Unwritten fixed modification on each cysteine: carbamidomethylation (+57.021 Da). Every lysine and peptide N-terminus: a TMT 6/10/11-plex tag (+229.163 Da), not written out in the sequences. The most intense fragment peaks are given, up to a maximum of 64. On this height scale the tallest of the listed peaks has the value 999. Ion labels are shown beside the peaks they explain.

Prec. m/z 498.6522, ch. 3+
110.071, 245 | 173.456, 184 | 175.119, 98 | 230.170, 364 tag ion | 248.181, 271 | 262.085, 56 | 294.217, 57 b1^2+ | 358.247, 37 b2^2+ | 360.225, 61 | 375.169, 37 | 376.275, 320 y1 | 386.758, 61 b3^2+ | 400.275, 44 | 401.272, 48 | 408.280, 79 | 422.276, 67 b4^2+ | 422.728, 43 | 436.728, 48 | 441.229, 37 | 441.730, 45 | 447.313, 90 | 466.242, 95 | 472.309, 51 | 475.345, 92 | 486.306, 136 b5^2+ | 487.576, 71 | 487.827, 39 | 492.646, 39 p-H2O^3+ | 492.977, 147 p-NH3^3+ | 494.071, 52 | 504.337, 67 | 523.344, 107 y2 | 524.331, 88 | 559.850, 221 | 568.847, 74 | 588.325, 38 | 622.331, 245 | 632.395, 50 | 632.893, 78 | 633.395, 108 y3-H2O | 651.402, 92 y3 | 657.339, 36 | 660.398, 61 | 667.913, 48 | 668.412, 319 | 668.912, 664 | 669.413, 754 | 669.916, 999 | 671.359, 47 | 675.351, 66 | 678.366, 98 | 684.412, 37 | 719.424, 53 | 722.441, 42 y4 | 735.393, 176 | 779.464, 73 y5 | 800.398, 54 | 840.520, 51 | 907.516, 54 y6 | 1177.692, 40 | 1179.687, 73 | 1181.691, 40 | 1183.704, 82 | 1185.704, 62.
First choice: KQGAQFK (confidence 99%)
Modifications: only the fixed ones; Theoretical neutral mass: 1492.9334 Da; Error: +0.9 ppm; Share of listed intensity explained: 21%; Cleavages seen: 6 of 6; Neutral mass: 1492.935 Da

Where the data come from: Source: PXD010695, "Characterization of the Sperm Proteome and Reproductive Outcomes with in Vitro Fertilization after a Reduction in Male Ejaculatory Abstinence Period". The sample under study is from Homo sapiens. Sample details: material: sperm from semen; clinical group: normal. Peptides were produced with trypsin as the protease. Measured on Orbitrap Fusion (HCD).